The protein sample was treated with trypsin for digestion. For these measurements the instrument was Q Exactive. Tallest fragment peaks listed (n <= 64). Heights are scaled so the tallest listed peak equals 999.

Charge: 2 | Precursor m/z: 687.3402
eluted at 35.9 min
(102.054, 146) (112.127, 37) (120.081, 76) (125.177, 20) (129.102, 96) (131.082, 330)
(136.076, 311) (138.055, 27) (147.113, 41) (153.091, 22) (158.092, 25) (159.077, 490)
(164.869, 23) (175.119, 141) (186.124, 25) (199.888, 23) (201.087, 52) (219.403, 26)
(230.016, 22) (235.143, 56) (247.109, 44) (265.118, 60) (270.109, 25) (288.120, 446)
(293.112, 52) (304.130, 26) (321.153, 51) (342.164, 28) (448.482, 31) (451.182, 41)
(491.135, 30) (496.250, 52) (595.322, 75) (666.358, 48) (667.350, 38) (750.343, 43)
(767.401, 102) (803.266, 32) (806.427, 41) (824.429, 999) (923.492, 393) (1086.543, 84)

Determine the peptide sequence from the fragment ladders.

From precursor m/z 687.3402 and charge 2+, the neutral mass comes to 1372.666 Da.

The y-ion series, read from the C-terminus, with a start of 19.018 (water plus a proton):
y1 175.119: +156.101 = R
y? 496.250: +321.131 = residues not identified by this step
y? 595.322: +99.072 = V
y? 666.358: +71.036 = A
y? 767.401: +101.043 = T
y? 824.429: +57.028 = G
y? 923.492: +99.063 = V
y? 1086.543: +163.051 = Y
From the final y ion to the full peptide (MH+): 287.13 = a gap (could be M + R, or T + W, in either order)

The b ladder begins at 1.007 (a proton) and is read from the N-terminus:
b2 159.077: +158.070 = a gap (could be A + S, or G + T, in either order)
b3 288.120: +129.043 = E
b4 451.182: +163.062 = Y

Sequence with mass gaps: (158.070 Da)EYVGTAV(321.131 Da)R.

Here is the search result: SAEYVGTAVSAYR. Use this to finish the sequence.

SA weighs 158.069, for the gap of 158.070.
SAY weighs 321.132, for the gap of 321.131.
Its calculated mass is 1372.662 Da, and the precursor gives 1372.666.

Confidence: confident, 99%
Assigned peaks: 102.054 is imm. E; 131.082 is a_2+; 136.076 is imm. Y; 158.092 is y_1-NH3+; 159.077 is b_2+; 175.119 is y_1+; 201.087 is AE internal; 265.118 is EY-CO internal; 270.109 is b_3-H2O+; 288.120 is b_3+; 293.112 is EY internal; 321.153 is y_2-NH3+; 451.182 is b_4+; 496.250 is y_4+; 595.322 is y_5+; 666.358 is y_6+; 767.401 is y_7+; 806.427 is y_8-H2O+; 824.429 is y_8+; 923.492 is y_9+; 1086.543 is y_10+